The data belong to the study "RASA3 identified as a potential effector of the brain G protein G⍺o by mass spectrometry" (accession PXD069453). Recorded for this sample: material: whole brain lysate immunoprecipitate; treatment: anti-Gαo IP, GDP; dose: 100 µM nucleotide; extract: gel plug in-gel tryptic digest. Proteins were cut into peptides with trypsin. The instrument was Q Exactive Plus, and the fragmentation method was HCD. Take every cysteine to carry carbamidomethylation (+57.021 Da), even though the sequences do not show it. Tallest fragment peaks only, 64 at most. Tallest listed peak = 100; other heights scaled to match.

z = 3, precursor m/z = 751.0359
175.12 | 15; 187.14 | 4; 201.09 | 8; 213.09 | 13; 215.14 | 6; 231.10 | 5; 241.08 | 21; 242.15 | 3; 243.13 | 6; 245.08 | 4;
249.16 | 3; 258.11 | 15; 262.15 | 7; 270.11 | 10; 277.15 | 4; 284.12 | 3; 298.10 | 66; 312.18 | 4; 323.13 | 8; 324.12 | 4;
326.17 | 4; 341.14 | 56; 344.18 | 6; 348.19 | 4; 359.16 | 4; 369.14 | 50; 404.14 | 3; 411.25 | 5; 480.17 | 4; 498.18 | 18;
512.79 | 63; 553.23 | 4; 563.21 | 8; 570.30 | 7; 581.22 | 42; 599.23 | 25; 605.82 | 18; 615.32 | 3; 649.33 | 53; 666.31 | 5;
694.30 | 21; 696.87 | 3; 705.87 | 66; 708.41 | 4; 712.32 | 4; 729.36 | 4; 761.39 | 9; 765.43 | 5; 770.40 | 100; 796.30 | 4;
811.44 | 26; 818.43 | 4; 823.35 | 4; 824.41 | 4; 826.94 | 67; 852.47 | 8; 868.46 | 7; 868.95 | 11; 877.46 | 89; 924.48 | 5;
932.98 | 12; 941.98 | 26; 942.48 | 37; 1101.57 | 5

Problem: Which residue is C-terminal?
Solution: Arginine, i.e. R.

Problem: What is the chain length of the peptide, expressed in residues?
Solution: The peptide has 21 residues.

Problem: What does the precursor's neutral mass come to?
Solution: Taking the proton mass 1.00728 off the m/z and then multiplying by 3 gives 2250.086 Da.

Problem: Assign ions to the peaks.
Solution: y(1) = 175.12, y(5) = 615.32, y(7) = 811.44, y(9)^2+ = 512.79, y(10)^2+ = 570.30, y(11)^2+ = 605.82, y(12)^2+ = 649.33, y(13)^2+ = 705.87, y(14)^2+ = 770.40, y(15)^2+ = 826.94, y(16)^2+ = 877.46, y(17)^2+ = 941.98, b(2) = 241.08, b(3) = 298.10, b(4) = 369.14, b(5) = 498.18, b(6) = 599.23, b(7) = 712.32, y(13)-18^2+ = 696.87, y(14)-18^2+ = 761.39, y(15)-17^2+ = 818.43, y(16)-18^2+ = 868.46, y(16)-17^2+ = 868.95, y(17)-18^2+ = 932.98, b(5)-18 = 480.17, b(6)-18 = 581.22, b(7)-18 = 694.30, b(8)-18 = 823.35, a(2) = 213.09, a(3) = 270.11, a(4) = 341.14, internal TL-28 = 187.14, internal AE = 201.09, internal TL = 215.14, internal ET = 231.10, internal LE = 243.13, internal EGA = 258.11, internal ETL-18 = 326.17, internal ETL = 344.18, internal GAET = 359.16, y(17)^2+ isotope = 942.48

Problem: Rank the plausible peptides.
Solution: (-17.03)-QEGAETLELSADGRPVTTHTR (prob. 0.99)

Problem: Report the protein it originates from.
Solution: Vesicular glutamate transporter 1 (Slc17a7, Q3TXX4), residues 27 to 47.

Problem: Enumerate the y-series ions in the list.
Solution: y1, y5, y7, y9, y10, y11, y12, y13, y14, y15, y16 and y17.